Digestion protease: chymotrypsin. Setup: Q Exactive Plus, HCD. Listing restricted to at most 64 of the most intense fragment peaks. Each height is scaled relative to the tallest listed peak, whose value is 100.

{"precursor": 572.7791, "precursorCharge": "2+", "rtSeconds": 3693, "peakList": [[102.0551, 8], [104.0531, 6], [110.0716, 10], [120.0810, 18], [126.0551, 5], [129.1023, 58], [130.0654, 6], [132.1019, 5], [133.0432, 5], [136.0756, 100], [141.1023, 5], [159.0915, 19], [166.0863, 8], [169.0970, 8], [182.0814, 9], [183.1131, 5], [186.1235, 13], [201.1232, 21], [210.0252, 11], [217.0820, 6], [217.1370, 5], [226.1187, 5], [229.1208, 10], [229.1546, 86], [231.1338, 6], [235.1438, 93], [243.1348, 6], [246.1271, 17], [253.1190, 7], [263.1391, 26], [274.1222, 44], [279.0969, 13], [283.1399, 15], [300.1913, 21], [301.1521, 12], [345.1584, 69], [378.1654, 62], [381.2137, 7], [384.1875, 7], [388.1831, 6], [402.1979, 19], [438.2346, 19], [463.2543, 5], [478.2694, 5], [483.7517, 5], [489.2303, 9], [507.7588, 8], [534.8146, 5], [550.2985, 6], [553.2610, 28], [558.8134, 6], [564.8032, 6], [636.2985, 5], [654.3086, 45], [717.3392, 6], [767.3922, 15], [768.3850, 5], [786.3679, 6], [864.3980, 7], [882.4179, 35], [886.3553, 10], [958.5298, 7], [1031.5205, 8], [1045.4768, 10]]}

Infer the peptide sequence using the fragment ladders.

The neutral mass of the precursor (m/z 572.7791, 2+) is 1143.544 Da.

For the y series, read from the C-terminus and start from water plus a proton (19.018):
y1 166.0863: +147.0685 = F
y2 253.1190: +87.0327 = S
y3 381.2137: +128.0947 = K
y4 438.2346: +57.0209 = G
y5 553.2610: +115.0264 = a gap consistent with D
y6 654.3086: +101.0476 = T
y7 767.3922: +113.0836 = L/I
y8 882.4179: +115.0257 = D
y9 1045.4768: +163.0589 = Y
How far from the last y ion to MH+? 99.07 = V

The b ions, taken from the N-terminus, build up from a proton (1.007):
b2 263.1391: +262.1318 = a mass that would fit V + Y
b3 378.1654: +115.0263 = D

The steps fix VYDLT{115.0264}GKSF, where a mass stands for residues that they leave open. Any L could be I.

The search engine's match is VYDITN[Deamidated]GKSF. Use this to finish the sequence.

115.0264: N[Deamidated], 115.027 by calculation
Whole peptide: calculated 1143.545 Da, measured 1143.544.

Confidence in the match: 99%
Peak annotations: 166.09 -> y1, 253.12 -> y2, 381.21 -> y3, 438.23 -> y4, 553.26 -> y5, 654.31 -> y6, 767.39 -> y7, 882.42 -> y8, 1045.48 -> y9, 263.14 -> b2, 378.17 -> b3, 636.30 -> y6-H2O, 235.14 -> a2, 186.12 -> int. GK, 217.08 -> int. TN[Deamidated], 279.10 -> int. YD, 301.15 -> int. N[Deamidated]GK, 388.18 -> int. N[Deamidated]GKS, 402.20 -> int. TN[Deamidated]GK, 120.08 -> Imm-F, 136.08 -> Imm-Y